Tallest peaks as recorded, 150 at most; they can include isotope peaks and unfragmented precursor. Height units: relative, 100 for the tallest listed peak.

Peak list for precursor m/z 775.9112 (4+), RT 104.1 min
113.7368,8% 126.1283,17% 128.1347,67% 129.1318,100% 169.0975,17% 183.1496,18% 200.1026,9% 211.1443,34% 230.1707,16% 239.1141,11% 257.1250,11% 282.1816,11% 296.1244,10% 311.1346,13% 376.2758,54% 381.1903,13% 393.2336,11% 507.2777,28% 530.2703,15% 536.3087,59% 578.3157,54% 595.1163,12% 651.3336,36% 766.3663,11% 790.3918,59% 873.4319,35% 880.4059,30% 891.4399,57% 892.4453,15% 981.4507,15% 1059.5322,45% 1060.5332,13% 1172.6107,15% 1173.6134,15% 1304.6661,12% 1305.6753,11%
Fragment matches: 126.1283 reporter, 128.1347 reporter, 129.1318 reporter, 169.0975 int. AP, 183.1496 int. LP-CO, 200.1026 int. QA, 211.1443 int. LP, 230.1707 intact tag, 257.1250 int. QQ, 282.1816 int. PAL, 376.2758 y(1), 393.2336 b(1), 507.2777 b(2), 536.3087 y(2), 578.3157 b(3), 651.3336 y(3), 766.3663 y(4), 790.3918 b(5), 873.4319 b(6)-H2O, 880.4059 y(5), 891.4399 b(6), 892.4453 b(6) M+1, 981.4507 y(6), 1059.5322 b(8), 1060.5332 b(8) M+1, 1172.6107 b(9), 1173.6134 b(9) M+1, 1304.6661 y(9), 1305.6753 y(9) M+1
Peptide: (+229.16)-YNAPDTPALLQQAALPLLTNDDC(+57.02)K(+229.16)
Conf.: 99%
Elemental formula: C131[13C]8H224N32[15N]2O43S; Theoretical neutral mass: 3099.6316 Da; Share of listed intensity explained: 91%; Cleavages seen: 14 of 23; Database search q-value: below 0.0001; Taxon: Danio rerio

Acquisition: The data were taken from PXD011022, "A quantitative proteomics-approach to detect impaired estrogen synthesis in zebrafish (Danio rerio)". Sample source (organism): Danio rerio. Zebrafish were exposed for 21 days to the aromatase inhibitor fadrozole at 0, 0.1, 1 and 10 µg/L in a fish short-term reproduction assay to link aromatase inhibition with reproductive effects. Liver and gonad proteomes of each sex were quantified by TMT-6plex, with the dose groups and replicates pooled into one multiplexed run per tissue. Experimental condition: material: testis; time: 21 days exposure. The peptides come from proteins digested with trypsin. Measurements were performed with Q Exactive as the instrument.